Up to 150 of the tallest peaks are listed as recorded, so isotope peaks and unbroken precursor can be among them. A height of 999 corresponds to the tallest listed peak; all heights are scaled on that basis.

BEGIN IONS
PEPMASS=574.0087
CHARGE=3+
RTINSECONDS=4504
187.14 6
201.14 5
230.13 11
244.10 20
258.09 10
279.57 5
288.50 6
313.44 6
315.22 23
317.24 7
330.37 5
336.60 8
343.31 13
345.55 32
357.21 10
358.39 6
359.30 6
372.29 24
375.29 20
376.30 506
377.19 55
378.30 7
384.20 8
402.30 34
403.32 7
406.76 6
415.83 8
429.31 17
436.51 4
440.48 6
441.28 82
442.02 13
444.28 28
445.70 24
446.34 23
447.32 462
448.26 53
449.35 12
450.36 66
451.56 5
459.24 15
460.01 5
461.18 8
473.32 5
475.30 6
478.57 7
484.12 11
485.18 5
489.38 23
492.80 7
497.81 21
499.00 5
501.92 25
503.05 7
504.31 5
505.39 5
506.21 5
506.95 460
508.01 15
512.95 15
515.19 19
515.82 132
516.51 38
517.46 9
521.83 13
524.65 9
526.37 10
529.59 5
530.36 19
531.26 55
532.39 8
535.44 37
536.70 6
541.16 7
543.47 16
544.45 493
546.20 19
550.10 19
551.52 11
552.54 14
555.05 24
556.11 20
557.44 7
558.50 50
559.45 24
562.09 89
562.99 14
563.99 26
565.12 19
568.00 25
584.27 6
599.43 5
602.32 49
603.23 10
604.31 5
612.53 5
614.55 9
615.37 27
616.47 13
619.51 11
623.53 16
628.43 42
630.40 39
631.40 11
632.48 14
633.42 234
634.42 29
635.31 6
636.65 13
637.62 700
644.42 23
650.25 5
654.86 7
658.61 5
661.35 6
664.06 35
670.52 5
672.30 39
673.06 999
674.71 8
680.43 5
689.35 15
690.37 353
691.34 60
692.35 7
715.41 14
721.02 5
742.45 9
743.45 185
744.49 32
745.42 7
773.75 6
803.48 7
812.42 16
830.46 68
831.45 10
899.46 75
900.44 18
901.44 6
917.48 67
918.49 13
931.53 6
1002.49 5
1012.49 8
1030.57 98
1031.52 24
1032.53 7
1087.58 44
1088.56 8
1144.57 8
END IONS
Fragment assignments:
| m/z | ion |
|---|---|
| 376.30 | y1 +K[TMT6plex] |
| 447.32 | y2 +A |
| 633.42 | y4 +GE |
| 690.37 | y5 +G |
| 402.30 | y6^2+ +L |
| 445.70 | y7^2+ +S |
| 489.38 | y8^2+ +S |
| 444.28 | b2 +[TMT6plex]-IT |
| 630.40 | b3 +W |
| 743.45 | b4 +I |
| 830.46 | b5 +S |
| 917.48 | b6 +S |
| 1030.57 | b7 +L |
| 515.82 | b7^2+ |
| 1087.58 | b8 +G |
| 544.45 | b8^2+ |
| 637.62 | b10^2+ +GE |
| 673.06 | b11^2+ +A |
| 615.37 | y4-H2O |
| 899.46 | b6-H2O |
| 450.36 | b6-H2O^2+ |
| 506.95 | b7-H2O^2+ |
| 628.43 | b10-H2O^2+ |
| 315.22 | a1 |
| 602.32 | a3 |
| 377.19 | y1 isotope |
| 448.26 | y2 isotope |
| 616.47 | y4-H2O isotope |
| 631.40 | b3 isotope |
| 634.42 | y4 isotope |
| 691.34 | y5 isotope |
| 744.49 | b4 isotope |
| 831.45 | b5 isotope |
| 900.44 | b6-H2O isotope |
| 918.49 | b6 isotope |
| 1031.52 | b7 isotope |
| 1088.56 | b8 isotope |
Assignment: [TMT6plex]-ITWISSLGGEAK[TMT6plex] - 99%
Molecular formula: C73[13C]8H132N16[15N]2O22
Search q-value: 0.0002
Protein: Nectin-2 (Nectin2, P32507)
Position in protein: 185-196

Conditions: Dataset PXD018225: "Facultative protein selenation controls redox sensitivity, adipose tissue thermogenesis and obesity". organism=Mus musculus. Digestion was done with trypsin. Acquired on LTQ Orbitrap Velos with CID. The fragment scans are low resolution (about ±0.5 m/z).